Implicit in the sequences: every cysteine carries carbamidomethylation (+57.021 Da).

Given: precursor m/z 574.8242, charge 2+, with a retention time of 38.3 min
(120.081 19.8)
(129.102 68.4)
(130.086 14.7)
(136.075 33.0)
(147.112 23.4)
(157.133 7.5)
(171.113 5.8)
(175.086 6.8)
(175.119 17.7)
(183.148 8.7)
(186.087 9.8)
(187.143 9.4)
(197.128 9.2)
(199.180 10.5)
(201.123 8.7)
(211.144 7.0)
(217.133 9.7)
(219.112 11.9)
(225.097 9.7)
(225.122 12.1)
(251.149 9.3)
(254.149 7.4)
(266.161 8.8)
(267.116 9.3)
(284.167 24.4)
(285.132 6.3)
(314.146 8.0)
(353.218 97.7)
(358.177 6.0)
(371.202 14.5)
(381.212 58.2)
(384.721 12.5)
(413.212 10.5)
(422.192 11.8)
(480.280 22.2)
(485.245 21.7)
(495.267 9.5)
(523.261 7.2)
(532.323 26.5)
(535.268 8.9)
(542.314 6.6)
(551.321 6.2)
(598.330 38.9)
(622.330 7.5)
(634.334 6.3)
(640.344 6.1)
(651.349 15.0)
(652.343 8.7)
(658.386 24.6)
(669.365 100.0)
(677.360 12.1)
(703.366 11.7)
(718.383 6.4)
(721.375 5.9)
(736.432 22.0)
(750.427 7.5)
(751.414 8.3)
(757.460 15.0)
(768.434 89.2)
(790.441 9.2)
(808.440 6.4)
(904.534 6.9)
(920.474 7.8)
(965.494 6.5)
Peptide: (pyro)-QLGVVALNSHK, 99%
Intensity explained: 59%; Neutral mass: 1147.634 Da
Identified fragments:
(120.081 19.8) = n/a
(129.102 68.4) = y1-H2O
(130.086 14.7) = y1-NH3
(136.075 33.0) = n/a
(147.112 23.4) = y1
(157.133 7.5) = n/a
(171.113 5.8) = LG internal
(175.086 6.8) = n/a
(175.119 17.7) = n/a
(183.148 8.7) = n/a
(186.087 9.8) = n/a
(187.143 9.4) = n/a
(197.128 9.2) = a2
(199.180 10.5) = n/a
(201.123 8.7) = n/a
(211.144 7.0) = n/a
(217.133 9.7) = n/a
(219.112 11.9) = n/a
(225.097 9.7) = SH internal
(225.122 12.1) = b2
(251.149 9.3) = n/a
(254.149 7.4) = a3
(266.161 8.8) = y2-H2O
(267.116 9.3) = n/a
(284.167 24.4) = n/a
(285.132 6.3) = n/a
(314.146 8.0) = n/a
(353.218 97.7) = a4
(358.177 6.0) = n/a
(371.202 14.5) = y3
(381.212 58.2) = b4
(384.721 12.5) = y7(2+)
(413.212 10.5) = n/a
(422.192 11.8) = n/a
(480.280 22.2) = b5
(485.245 21.7) = y4
(495.267 9.5) = n/a
(523.261 7.2) = n/a
(532.323 26.5) = n/a
(535.268 8.9) = n/a
(542.314 6.6) = n/a
(551.321 6.2) = b6
(598.330 38.9) = y5
(622.330 7.5) = n/a
(634.334 6.3) = n/a
(640.344 6.1) = n/a
(651.349 15.0) = y6-H2O
(652.343 8.7) = y6-NH3
(658.386 24.6) = n/a
(669.365 100.0) = y6
(677.360 12.1) = n/a
(703.366 11.7) = n/a
(718.383 6.4) = n/a
(721.375 5.9) = n/a
(736.432 22.0) = n/a
(750.427 7.5) = y7-H2O
(751.414 8.3) = y7-NH3
(757.460 15.0) = n/a
(768.434 89.2) = y7
(790.441 9.2) = n/a
(808.440 6.4) = n/a
(904.534 6.9) = n/a
(920.474 7.8) = n/a
(965.494 6.5) = n/a

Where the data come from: The sample was taken from Homo sapiens. The sample: run type: fraction series; strain: HEK293; material: cells; dose: 1 mg peptide; fraction: 06. Proteins were proteolysed with trypsin. Frag. method: HCD.